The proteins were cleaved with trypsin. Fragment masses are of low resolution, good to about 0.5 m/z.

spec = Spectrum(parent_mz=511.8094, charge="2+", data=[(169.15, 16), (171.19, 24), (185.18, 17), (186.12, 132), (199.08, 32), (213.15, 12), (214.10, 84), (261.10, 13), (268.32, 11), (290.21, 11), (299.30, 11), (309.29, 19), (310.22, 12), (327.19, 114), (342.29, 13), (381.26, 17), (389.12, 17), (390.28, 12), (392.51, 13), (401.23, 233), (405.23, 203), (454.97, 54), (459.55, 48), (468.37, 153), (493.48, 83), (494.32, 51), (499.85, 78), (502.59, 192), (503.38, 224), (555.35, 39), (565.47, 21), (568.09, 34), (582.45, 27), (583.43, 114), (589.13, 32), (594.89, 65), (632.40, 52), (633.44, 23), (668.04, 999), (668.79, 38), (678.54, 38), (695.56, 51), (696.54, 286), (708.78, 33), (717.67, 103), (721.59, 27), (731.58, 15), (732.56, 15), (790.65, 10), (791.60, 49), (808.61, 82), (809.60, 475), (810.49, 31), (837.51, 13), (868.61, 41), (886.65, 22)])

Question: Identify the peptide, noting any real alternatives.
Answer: NVLLDR[Label:13C(6)15N(4)]FK[Label:13C(6)15N(2)] [very strong, 99%]

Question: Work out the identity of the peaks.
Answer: a2 at 186.12, b2 at 214.10, b3 at 327.19, y6++ at 405.23, y7++ at 454.97, y3 at 468.37, b5 at 555.35, y4-H2O at 565.47, y4 at 583.43, y5-H2O at 678.54, y5 at 696.54, b6 at 721.59, y6-H2O at 791.60, y6 at 809.60, y6 M+1 at 810.49, b7 at 868.61

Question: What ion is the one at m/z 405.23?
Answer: The signal at m/z 405.23 is annotated y6++: the last 6 residues (LLDRFK), charge 2+.

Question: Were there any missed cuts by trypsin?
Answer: Zero.

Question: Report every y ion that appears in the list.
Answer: y3, y4, y5, y6 and y7.